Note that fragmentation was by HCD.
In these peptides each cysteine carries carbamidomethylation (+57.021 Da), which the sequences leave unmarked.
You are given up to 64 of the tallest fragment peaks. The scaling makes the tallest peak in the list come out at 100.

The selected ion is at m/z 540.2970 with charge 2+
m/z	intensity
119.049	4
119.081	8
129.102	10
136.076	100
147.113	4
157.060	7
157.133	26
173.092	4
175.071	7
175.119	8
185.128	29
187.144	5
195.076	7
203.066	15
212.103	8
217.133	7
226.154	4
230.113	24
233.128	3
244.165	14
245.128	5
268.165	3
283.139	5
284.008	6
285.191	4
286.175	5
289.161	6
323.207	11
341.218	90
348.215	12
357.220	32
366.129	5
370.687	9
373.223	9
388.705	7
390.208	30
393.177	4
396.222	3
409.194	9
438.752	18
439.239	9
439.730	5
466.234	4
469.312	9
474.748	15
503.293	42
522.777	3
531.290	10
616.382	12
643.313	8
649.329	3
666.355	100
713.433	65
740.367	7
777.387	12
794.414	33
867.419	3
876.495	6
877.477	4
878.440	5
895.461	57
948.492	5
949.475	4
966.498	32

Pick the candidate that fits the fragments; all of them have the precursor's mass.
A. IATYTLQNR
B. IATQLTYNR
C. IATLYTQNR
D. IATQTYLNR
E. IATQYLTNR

Chosen: E (IATQYLTNR).

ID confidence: 99%
Fragment matches: y5 666.36, immonium Y 136.08, y7 895.46, y4 503.29, y6 794.41, y8 966.50, y3 390.21, b2 185.13, a2 157.13, int. TQ 230.11, y8-H2O++ 474.75, y6-NH3 777.39, parent-H2O++ 531.29, y1 175.12, int. TQ-H2O 212.10, y6-H2O++ 388.71, y2 289.16, b3 286.18, y7-NH3 878.44, y8-H2O 948.49, int. AT 173.09, int. TQY 393.18, y8-NH3 949.48, y5-NH3 649.33, b4-H2O 396.22, b3-H2O 268.17
Likely interfering peptide: SDYPFKPPK [z=2] - y1 147.11, b2 203.07, y2 244.17, y3 341.22, b3 366.13, y4 469.31, y5 616.38, y6 713.43, y7 876.50